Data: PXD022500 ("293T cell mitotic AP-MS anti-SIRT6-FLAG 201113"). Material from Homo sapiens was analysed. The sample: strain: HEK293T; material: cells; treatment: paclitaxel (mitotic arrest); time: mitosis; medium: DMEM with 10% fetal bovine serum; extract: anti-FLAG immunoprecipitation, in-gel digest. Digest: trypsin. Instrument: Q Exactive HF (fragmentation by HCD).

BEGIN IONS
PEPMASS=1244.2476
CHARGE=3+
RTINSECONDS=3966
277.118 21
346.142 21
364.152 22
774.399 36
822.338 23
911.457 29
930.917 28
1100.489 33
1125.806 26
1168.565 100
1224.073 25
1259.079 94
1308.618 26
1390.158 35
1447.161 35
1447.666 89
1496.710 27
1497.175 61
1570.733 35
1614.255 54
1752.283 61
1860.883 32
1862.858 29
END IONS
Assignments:
277.12  internal FE
346.14  internal FES-H2O
364.15  internal FES
774.40  y7
911.46  y8
1100.49  y20-H2O++
1168.57  y11
1259.08  y23++
1308.62  y24++
1390.16  y25++
1447.67  y26++
1496.71  b13-NH3
1497.18  y27++
1570.73  y28++
1614.26  y29++
1752.28  y31++
Candidate: NIFESFVDYVAVEQLDGDN[Deamidated]KYDAGEHGLQEAEK [about even] / NIFESFVDYVAVEQ[Deamidated]LDGDNKYDAGEHGLQEAEK [about even]
Source protein: Ubiquitin carboxyl-terminal hydrolase 7 (USP7, Q93009) | Measured neutral mass: 3729.721 Da